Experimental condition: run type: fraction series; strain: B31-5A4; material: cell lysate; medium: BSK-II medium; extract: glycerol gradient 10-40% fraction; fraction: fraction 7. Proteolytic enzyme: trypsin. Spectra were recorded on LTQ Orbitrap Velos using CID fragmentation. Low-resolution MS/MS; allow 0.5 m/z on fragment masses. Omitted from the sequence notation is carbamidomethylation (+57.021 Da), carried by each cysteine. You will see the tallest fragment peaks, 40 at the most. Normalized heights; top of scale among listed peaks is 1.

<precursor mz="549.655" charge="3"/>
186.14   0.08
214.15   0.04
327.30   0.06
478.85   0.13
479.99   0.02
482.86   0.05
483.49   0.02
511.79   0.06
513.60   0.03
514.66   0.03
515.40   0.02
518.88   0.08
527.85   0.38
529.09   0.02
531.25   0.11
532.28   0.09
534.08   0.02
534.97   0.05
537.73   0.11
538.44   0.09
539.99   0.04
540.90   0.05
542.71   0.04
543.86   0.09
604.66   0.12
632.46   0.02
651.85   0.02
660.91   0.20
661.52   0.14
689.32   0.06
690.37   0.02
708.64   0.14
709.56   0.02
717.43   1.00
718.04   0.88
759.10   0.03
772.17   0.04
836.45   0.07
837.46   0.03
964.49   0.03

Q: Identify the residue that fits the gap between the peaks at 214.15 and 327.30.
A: The difference is 113.15, which corresponds to leucine or isoleucine (L/I), residue mass 113.08.

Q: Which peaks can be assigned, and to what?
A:
* 717.43 = y13²⁺
* 660.91 = y12²⁺
* 708.64 = y13-H2O²⁺
* 478.85 = y13³⁺
* 604.66 = y11²⁺
* 537.73 = y10-H2O²⁺
* 543.86 = p-H2O³⁺
* 186.14 = a2
* 836.45 = y8
* 689.32 = y7
* 327.30 = b3
* 511.79 = y14³⁺
* 482.86 = y9²⁺
* 214.15 = b2
* 837.46 = y8 isotope
* 964.49 = y9
* 632.46 = y6
* 690.37 = y7 isotope

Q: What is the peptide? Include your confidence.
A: NVLIDKKFGSPTVTK (99%)

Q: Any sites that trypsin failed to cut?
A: 2, located after K6 and K7.